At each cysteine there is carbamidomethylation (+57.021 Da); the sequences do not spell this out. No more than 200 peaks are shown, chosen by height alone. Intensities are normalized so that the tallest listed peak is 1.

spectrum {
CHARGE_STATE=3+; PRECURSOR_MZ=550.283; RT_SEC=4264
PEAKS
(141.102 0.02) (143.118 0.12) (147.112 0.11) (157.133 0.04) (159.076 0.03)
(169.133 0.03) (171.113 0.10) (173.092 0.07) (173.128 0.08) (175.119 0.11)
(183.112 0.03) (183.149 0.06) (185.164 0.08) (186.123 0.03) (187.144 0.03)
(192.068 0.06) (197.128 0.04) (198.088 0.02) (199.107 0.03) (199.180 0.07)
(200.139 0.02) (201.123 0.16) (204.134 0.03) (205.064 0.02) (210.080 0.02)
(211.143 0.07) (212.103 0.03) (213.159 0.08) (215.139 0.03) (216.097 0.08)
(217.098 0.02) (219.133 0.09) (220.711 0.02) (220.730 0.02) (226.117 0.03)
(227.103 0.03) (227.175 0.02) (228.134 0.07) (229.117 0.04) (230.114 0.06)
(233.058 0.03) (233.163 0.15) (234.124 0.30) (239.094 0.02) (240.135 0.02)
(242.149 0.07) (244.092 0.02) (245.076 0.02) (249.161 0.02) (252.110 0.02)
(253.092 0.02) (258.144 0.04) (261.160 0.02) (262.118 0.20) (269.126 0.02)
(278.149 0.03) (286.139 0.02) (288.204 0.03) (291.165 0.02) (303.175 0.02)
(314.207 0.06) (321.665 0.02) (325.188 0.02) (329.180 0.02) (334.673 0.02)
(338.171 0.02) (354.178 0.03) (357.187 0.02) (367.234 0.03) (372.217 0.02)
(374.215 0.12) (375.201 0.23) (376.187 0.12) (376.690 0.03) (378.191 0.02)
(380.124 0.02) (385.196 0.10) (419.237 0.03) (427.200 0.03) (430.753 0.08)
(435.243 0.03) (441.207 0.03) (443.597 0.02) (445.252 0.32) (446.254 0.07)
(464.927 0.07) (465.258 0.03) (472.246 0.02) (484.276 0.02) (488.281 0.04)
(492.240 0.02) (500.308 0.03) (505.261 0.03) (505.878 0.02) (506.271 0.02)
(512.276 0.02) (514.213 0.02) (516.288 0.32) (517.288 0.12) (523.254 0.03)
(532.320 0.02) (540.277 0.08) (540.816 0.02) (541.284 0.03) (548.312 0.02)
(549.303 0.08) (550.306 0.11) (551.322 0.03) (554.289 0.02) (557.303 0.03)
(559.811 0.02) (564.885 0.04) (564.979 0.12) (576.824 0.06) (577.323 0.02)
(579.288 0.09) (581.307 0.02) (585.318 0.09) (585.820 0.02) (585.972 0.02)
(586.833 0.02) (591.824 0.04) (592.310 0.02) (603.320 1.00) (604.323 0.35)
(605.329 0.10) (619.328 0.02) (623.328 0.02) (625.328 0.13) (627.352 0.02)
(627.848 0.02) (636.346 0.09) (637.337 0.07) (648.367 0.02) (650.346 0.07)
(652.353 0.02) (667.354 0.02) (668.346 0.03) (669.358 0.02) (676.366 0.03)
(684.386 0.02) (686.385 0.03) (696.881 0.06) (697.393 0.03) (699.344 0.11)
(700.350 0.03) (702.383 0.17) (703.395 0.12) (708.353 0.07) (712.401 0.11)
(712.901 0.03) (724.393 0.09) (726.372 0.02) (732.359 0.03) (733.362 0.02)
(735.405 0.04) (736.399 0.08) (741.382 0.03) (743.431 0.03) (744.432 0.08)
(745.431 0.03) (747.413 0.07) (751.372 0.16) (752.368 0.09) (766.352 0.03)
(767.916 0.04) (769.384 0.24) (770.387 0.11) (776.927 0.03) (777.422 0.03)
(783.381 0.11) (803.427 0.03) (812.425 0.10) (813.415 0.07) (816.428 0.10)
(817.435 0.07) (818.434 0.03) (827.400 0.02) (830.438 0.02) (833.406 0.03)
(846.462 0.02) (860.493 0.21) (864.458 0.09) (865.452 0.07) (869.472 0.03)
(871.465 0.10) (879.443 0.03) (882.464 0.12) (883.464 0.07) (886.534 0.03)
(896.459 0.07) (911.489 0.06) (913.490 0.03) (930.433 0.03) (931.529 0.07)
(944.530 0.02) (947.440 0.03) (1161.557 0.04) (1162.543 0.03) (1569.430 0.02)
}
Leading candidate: NFILDQ(deam)TNVSAAAQR
Posterior probability: 95%
PTMs: deamidation on Q6
Calculated mass: 1647.8216 Da
Intensity explained: 34%
Cleavages seen: 12 of 14
Organism: Homo sapiens
Precursor neutral mass: 1647.827 Da
Peak labels: 175.119 y1 +R, 303.175 y2 +Q, 374.215 y3 +A, 445.252 y4 +A, 516.288 y5 +A, 702.383 y7 +VS, 816.428 y8 +N, 1161.557 y11 +DQ(deam)T, 262.118 b2 +NF, 375.201 b3 +I, 488.281 b4 +L, 603.320 b5 +D, 732.359 b6 +Q(deam), 833.406 b7 +T, 947.440 b8 +N, 585.318 y6-H2O, 684.386 y7-H2O, 357.187 b3-H2O, 930.433 b8-NH3, 234.124 a2, 212.103 internal SAA-H2O, 230.114 internal SAA, 240.135 internal VSA-H2O, 258.144 internal VSA, 329.180 internal VSAA, 446.254 y4 isotope, 517.288 y5 isotope, 604.323 b5 isotope, 605.329 b5 2nd isotope, 733.362 b6 isotope, 817.435 y8 isotope, 818.434 y8 2nd isotope

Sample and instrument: The biological material was derived from Homo sapiens. Recorded for this sample: strain: NB4; material: cells; medium: RPMI-1640; method: label-free nanoLC-MS/MS, Q Exactive, Top10 HCD. The proteins were cleaved with trypsin. Fragmentation | HCD.